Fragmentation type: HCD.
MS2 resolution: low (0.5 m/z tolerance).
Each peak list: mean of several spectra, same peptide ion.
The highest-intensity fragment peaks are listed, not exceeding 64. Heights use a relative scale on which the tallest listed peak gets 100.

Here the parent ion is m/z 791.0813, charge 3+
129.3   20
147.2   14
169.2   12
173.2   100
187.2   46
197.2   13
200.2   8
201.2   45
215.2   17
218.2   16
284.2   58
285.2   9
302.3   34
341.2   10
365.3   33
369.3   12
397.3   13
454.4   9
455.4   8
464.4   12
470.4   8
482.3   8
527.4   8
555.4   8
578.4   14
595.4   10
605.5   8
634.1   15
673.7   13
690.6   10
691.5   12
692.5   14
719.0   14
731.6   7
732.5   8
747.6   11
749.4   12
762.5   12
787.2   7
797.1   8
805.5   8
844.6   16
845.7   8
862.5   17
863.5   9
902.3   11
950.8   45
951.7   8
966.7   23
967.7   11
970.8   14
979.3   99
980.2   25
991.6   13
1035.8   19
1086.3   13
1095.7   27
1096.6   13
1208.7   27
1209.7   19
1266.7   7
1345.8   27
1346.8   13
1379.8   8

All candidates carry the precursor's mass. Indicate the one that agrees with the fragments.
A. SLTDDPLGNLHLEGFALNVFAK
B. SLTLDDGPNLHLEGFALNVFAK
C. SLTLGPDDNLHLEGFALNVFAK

C, namely SLTLGPDDNLHLEGFALNVFAK.

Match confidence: 99%
Fragment annotation: 147.2 is y(1), 173.2 is a(2), 200.2 is y(2)-H2O, 201.2 is b(2), 218.2 is y(2), 284.2 is b(3)-H2O, 302.3 is b(3), 365.3 is y(3), 397.3 is b(4)-H2O, 454.4 is b(5)-H2O, 464.4 is y(4), 578.4 is y(5), 634.1 is y(17)(3+), 673.7 is y(12)(2+), 691.5 is y(6), 762.5 is y(7), 787.2 is y(14)(2+), 805.5 is b(15)(2+), 844.6 is y(15)(2+), 902.3 is y(16)(2+), 950.8 is y(17)(2+), 966.7 is y(9), 967.7 is y(9) isotope, 979.3 is y(18)(2+), 1035.8 is y(19)(2+), 1086.3 is y(20)(2+), 1095.7 is y(10), 1096.6 is y(10) isotope, 1208.7 is y(11), 1209.7 is y(11) isotope, 1345.8 is y(12), 1346.8 is y(12) isotope